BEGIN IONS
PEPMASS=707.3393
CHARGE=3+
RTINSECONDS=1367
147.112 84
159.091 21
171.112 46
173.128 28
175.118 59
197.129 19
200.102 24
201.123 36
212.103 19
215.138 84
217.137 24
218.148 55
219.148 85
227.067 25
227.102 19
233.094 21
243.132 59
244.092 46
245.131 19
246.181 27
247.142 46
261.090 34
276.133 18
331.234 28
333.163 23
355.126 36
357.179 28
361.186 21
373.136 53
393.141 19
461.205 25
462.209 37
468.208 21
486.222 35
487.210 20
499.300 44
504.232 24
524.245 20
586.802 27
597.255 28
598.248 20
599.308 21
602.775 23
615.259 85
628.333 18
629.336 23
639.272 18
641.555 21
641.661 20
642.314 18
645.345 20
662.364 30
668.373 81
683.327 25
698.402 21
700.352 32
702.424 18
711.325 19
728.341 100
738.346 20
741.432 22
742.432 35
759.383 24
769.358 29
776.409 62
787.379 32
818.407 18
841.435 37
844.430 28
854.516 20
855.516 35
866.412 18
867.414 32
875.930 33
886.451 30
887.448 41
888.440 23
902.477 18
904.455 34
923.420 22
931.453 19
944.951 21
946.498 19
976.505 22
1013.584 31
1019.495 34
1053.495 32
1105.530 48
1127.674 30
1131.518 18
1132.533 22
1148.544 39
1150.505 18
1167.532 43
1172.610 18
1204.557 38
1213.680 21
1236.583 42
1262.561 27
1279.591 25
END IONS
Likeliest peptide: LEEDQIIMEDQNC[Carbamidomethyl]K[Carbamyl]LAK
How sure: probable
Calculated mass: 2118.9926 Da
Mass error: +1.7 ppm
Organism: Canis lupus
Observed mass: 2118.996 Da
Identified fragments:
b6	728.341
b5	615.259
a2	215.138
y1	147.112
y6	776.409
b2	243.132
y2	218.148
internal EDQ	373.136
y7-NH3	887.448
y9	1148.544
b7	841.435
y2-NH3	201.123
internal EDQ-H2O	355.126
internal EDQI	486.222
y7	904.455
y8	1019.495
a6	700.352
y5	662.364
internal DQI	357.179
b5-H2O	597.255
y3	331.234
y10-NH3	1262.561
y10	1279.591
y6-NH3	759.383
b4	487.210
y5-NH3	645.345
b6-NH3	711.325
y9-NH3	1131.518
y14-NH3²⁺	866.412

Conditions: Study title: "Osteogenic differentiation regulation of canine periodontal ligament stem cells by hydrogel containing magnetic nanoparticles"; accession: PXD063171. The biological source of the sample is Canis lupus lupus. The study tests whether an injectable silk fibroin hydrogel containing magnetic nanohydroxyapatite and/or osteogenic growth peptide promotes osteogenic differentiation of canine periodontal ligament stem cells. Proteomics of cells cultured with the different hydrogel formulations was used to identify the signalling pathways involved. Sample details: material: periodontal ligament stem cells. Proteolytic enzyme: trypsin. Instrument for these spectra: Q Exactive.